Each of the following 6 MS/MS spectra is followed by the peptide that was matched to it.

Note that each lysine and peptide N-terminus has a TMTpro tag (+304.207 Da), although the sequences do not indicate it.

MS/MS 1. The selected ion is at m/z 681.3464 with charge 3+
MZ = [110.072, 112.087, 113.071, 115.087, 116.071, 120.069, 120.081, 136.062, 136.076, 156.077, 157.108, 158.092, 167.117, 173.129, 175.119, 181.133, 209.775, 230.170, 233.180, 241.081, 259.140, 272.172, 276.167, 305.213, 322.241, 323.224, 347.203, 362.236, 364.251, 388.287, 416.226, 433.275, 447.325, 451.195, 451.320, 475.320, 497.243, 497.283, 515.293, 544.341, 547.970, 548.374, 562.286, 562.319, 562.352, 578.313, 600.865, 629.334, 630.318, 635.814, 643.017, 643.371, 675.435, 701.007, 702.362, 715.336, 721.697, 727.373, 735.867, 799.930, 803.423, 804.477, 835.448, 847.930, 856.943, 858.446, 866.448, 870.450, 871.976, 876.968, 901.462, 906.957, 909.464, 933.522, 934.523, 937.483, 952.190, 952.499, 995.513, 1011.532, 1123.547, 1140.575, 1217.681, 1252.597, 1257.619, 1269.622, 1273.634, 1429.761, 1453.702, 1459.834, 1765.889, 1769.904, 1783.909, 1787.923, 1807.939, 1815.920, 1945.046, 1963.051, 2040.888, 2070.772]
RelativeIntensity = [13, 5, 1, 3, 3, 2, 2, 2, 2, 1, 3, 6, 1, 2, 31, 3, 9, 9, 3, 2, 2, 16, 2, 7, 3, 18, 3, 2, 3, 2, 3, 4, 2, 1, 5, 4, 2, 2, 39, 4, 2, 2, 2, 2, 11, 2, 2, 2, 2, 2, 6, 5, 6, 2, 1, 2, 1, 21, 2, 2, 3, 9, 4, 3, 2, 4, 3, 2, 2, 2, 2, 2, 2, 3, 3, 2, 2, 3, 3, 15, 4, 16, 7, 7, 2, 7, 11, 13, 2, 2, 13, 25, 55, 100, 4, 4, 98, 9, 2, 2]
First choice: GISLEEGARPDVS[Phospho]ATR (prob. 0.99)
Modified residues: phosphorylation on S13 | Calculated mass: 2041.0166 Da | Matched intensity: 30%
Ions assigned:
112.087 immonium R-NH3
157.108 y1-H2O
158.092 y1-NH3
175.119 y1
259.140 y2-NH3
276.167 y2
305.213 whole tag
347.203 y3
362.236 b1
416.226 y4-H3PO4
447.325 a2
475.320 b2
515.293 y5-H3PO4
544.341 b3-H2O
562.352 b3
630.318 y6-H3PO4
675.435 b4
727.373 y7-H3PO4
804.477 b5
933.522 b6
934.523 b6 M+1
1011.532 y10-H3PO4
1140.575 y11-H3PO4
1217.681 b9
1269.622 y12-H3PO4
1429.761 b11

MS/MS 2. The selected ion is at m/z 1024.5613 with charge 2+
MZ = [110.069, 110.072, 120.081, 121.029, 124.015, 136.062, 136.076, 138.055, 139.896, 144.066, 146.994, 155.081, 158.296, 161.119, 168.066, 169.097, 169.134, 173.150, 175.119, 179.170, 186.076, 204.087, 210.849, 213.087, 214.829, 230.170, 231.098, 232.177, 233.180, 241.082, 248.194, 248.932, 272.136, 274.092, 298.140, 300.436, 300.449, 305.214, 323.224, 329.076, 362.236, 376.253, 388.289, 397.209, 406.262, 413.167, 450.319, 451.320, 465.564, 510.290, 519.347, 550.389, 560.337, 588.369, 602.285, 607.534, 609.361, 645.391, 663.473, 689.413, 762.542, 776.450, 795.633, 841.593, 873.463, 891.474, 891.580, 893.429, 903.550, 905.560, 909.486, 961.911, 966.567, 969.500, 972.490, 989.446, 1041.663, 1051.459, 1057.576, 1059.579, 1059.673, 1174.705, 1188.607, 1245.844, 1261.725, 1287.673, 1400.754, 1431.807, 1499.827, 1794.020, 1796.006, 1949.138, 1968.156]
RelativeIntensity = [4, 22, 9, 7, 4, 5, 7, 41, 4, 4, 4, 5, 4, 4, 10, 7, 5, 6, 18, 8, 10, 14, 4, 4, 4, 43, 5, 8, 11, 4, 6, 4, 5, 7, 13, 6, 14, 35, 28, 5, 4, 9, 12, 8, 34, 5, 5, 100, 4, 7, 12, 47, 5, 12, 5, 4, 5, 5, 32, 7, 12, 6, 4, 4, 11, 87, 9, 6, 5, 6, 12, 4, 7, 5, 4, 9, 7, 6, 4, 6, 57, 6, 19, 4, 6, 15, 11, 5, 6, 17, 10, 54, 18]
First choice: TIS[Phospho]TSDPAEVLVK (prob. 0.85); or TIST[Phospho]SDPAEVLVK (prob. 0.10)
Localization is not certain.
Modified residues: phosphorylation on S3 | Calculated mass: 2047.1099 Da | Matched intensity: 50%
Ions assigned for the leading candidate:
169.097 int PA
213.087 int DP
298.140 int PAE
305.214 whole tag
397.209 int PAEV
406.262 b1
413.167 int DPAE
451.320 y1
510.290 int PAEVL
519.347 b2
550.389 y2
588.369 b3-H3PO4
609.361 int PAEVLV
663.473 y3
689.413 b4-H3PO4
762.542 y4
776.450 b5-H3PO4
891.474 b6-H3PO4
891.580 y5
989.446 b6
1041.663 y7-H2O
1059.673 y7
1174.705 y8
1188.607 b9-H3PO4
1261.725 y9
1287.673 b10-H3PO4
1400.754 b11-H3PO4
1431.807 y11-H3PO4
1499.827 b12-H3PO4

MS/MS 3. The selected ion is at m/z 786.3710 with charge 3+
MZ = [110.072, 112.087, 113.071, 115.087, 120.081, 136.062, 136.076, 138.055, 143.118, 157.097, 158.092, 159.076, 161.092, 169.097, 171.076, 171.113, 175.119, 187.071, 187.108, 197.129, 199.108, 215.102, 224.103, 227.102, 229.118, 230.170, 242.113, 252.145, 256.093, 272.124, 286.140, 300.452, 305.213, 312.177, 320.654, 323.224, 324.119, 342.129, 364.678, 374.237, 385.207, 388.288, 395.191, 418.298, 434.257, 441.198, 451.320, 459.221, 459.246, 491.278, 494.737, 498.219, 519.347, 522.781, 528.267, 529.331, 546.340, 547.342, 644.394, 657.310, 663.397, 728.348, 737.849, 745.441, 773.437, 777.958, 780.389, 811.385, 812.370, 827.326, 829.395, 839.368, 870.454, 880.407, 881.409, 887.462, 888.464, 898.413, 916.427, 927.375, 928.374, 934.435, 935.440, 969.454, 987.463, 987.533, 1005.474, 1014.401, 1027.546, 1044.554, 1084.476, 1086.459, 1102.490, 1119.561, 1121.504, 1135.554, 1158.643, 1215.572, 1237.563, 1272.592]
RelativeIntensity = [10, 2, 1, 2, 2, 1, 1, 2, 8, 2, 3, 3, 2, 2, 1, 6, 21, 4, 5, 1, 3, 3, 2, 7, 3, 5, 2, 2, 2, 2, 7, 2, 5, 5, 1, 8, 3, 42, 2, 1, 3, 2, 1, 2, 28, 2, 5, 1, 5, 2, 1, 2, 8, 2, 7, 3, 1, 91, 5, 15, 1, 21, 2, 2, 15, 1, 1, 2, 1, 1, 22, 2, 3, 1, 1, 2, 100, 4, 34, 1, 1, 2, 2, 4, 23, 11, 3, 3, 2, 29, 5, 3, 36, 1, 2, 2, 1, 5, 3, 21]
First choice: ELPEDVGLDASTAES[Phospho]FHR (prob. 0.99)
Modified residues: phosphorylation on S15 | Calculated mass: 2356.0909 Da | Matched intensity: 86%
Ions assigned:
110.072 immonium H
112.087 immonium R-NH3
120.081 immonium F
143.118 int GL-CO
157.097 int VG
158.092 y1-NH3
159.076 int AS
171.113 int GL
175.119 y1
187.071 int DA
187.108 int DV-CO
199.108 int PE-CO
215.102 int DV
227.102 int PE
229.118 int LD
272.124 int DVG
286.140 int GLD
305.213 whole tag
312.177 y2
324.119 int PED-H2O
342.129 int PED
364.678 y6-H3PO4 2+
385.207 int DVGL
434.257 b1
441.198 int PEDV
459.246 y3
498.219 int PEDVG
519.347 a2
528.267 y4-H3PO4
529.331 b2-H2O
547.342 b2
644.394 b3
657.310 y5-H3PO4
728.348 y6-H3PO4
745.441 a4
773.437 b4
829.395 y7-H3PO4
870.454 b5-H2O
888.464 b5
916.427 y8-H3PO4
927.375 y7
928.374 y7 M+1
987.463 y9-H3PO4
987.533 b6
1014.401 y8
1044.554 b7
1102.490 y10-H3PO4
1215.572 y11-H3PO4
1272.592 y12-H3PO4

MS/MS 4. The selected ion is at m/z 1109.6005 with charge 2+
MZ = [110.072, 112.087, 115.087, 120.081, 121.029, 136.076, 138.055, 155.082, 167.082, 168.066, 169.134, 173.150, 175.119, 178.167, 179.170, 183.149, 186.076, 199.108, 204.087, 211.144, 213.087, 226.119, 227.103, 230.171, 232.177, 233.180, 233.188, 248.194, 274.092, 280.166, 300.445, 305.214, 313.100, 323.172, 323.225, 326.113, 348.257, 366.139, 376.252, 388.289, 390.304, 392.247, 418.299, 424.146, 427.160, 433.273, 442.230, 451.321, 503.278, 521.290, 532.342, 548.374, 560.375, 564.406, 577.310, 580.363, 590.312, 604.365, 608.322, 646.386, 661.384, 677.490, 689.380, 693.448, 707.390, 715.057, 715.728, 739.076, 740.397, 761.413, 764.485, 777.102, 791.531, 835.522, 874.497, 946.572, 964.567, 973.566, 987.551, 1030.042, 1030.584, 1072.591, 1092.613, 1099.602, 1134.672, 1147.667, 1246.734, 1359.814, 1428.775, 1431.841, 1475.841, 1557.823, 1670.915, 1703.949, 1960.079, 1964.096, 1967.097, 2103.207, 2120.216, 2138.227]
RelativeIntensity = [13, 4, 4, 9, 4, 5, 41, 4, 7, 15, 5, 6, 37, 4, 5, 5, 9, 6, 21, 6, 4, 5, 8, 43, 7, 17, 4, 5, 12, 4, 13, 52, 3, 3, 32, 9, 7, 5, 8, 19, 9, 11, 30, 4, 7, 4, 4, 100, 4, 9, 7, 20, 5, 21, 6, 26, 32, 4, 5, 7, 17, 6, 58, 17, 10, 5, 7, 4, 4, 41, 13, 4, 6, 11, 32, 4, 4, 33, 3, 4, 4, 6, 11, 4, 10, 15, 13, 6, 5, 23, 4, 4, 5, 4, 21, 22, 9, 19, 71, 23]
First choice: LNNDLVGS[Phospho]TENLLK (prob. 0.85); or LNNDLVGST[Phospho]ENLLK (prob. 0.15)
Localization is not certain.
Modified residues: phosphorylation on S8 | Calculated mass: 2217.1903 Da | Matched intensity: 29%
Ions assigned for the leading candidate:
305.214 whole tag
390.304 a1
418.299 b1
442.230 int NDLV
451.321 y1
532.342 b2
564.406 y2
646.386 b3
677.490 y3
761.413 b4
791.531 y4
874.497 b5
973.566 b6
1030.584 b7
1099.602 b8-H3PO4
1147.667 y8-H3PO4
1246.734 y9-H3PO4
1359.814 y10-H3PO4

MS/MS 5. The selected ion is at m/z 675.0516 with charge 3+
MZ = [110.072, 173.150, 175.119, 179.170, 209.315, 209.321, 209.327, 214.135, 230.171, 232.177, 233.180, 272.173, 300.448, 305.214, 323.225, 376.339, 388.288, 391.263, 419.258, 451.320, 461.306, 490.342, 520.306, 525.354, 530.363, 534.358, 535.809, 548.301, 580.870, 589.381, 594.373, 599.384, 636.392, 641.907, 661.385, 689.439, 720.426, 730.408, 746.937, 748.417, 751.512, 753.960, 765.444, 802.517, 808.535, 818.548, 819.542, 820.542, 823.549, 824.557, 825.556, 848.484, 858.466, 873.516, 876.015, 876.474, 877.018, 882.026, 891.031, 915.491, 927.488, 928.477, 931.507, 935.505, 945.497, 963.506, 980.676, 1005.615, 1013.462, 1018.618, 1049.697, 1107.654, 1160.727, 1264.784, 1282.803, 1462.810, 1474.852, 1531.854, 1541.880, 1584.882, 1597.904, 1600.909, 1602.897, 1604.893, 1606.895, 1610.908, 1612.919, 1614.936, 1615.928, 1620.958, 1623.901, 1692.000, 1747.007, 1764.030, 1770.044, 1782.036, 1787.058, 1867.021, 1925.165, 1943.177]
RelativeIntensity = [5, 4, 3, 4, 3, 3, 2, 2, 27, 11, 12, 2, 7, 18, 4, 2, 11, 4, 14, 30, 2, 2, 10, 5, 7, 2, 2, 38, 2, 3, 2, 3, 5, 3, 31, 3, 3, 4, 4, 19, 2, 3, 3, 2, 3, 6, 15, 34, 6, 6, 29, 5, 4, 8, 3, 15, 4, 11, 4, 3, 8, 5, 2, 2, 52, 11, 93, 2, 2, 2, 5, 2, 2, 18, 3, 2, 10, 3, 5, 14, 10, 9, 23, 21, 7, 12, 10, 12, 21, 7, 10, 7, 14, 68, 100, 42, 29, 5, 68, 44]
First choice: NELSQS[Phospho]PKK (prob. 0.99)
Modified residues: phosphorylation on S6 | Calculated mass: 2022.1332 Da | Matched intensity: 33%
Ions assigned:
305.214 whole tag
391.263 a1
419.258 b1
451.320 y1
520.306 a2
525.354 y4-H3PO4 2+
548.301 b2
589.381 y5-H3PO4 2+
661.385 b3
689.439 y7-H3PO4 2+
720.426 a4
730.408 b4-H2O
748.417 b4
753.960 y8-H3PO4 2+
848.484 a5
858.466 b5-H2O
876.474 b5
945.497 b6-H3PO4
980.676 y3
1049.697 y4-H3PO4
1264.784 y6-H3PO4
1474.852 b8-H3PO4
1604.893 y8

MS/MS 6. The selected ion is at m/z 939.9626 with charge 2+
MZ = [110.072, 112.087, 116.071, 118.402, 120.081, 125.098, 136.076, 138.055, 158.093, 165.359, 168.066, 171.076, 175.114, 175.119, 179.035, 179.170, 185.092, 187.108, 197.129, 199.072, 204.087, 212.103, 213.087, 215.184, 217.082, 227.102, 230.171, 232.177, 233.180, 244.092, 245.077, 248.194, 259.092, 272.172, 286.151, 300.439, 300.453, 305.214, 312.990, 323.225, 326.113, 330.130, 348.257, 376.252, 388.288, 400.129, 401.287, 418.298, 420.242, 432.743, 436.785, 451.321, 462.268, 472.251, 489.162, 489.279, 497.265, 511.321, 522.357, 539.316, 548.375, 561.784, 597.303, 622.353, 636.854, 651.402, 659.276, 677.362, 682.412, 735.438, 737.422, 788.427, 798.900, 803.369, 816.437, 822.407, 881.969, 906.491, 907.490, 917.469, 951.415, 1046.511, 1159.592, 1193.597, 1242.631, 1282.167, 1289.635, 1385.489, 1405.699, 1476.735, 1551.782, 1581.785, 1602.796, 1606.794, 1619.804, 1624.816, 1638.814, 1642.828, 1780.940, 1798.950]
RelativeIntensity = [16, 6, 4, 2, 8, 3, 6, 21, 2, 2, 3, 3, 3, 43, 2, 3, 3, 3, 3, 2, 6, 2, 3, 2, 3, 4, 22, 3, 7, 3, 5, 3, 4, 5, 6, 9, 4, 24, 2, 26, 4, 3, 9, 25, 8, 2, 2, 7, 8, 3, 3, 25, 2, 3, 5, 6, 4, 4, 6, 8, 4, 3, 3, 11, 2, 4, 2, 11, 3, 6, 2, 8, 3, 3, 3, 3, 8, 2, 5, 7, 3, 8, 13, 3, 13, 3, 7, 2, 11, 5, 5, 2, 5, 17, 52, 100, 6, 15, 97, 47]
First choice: AYT[Phospho]LEEEAVSVQR (prob. 0.99)
Modified residues: phosphorylation on T3 | Calculated mass: 1877.9097 Da | Matched intensity: 24%
Ions assigned:
112.087 immonium R-NH3
136.076 immonium Y
158.093 y1-NH3
175.119 y1
286.151 y2-NH3
305.214 whole tag
330.130 int EEA
348.257 a1
376.252 b1
472.251 y4-NH3
489.279 y4
511.321 a2
539.316 b2
622.353 b3-H3PO4
735.438 b4-H3PO4
788.427 y7
917.469 y8
1046.511 y9
1159.592 y10
1193.597 b8-H3PO4
1242.631 y11-H3PO4
1405.699 y12-H3PO4

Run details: Organism: Homo sapiens. The study looks for molecular signatures of myocardial recovery after left ventricular assist device (LVAD) support in heart failure. Paired pre- and post-LVAD left ventricular samples from responders and non-responders, plus non-failing control hearts, were profiled by TMTpro quantitative proteomics and phosphoproteomics. The peptides result from digestion with trypsin. Data acquired on Q Exactive HF-X. These are deconvoluted peaks, so an ion of higher charge, the precursor included, can appear at its 1+ m/z.